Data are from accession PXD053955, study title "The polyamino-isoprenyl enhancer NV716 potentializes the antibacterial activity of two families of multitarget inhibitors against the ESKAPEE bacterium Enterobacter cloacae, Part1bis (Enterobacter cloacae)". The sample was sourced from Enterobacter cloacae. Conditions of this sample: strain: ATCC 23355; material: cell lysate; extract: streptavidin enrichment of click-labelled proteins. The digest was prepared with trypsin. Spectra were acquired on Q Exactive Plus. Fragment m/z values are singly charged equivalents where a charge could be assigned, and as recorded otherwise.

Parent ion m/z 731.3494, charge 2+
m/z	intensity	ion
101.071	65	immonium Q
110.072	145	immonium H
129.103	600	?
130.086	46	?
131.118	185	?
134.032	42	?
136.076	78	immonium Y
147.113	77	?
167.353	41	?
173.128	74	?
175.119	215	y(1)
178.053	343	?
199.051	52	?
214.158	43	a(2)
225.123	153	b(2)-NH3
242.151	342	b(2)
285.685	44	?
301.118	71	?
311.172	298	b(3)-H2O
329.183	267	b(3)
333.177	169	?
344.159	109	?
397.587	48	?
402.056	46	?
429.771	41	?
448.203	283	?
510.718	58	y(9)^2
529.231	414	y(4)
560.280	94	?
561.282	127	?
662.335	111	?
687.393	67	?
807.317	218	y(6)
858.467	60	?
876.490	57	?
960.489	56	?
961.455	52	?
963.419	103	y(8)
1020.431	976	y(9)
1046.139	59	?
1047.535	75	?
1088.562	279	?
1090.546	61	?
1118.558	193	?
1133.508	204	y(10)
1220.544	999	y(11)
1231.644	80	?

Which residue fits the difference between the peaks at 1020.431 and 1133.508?
The separation is 113.077, consistent with leucine or isoleucine (L/I) at residue mass 113.084.

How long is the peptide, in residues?
Peptide length = 13 residues.

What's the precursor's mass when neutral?
Applying (m/z − 1.00728) × 2 yields 1460.684 Da.

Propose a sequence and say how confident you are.
IQSIGGVYDGHC[Carbamidomethyl]R
Conf.: firm
Alternative assignments: none in contention

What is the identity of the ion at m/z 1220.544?
m/z: 1220.544 | Ion: y(11) | Description: the last 11 residues (SIGGVYDGHCR), charge 1+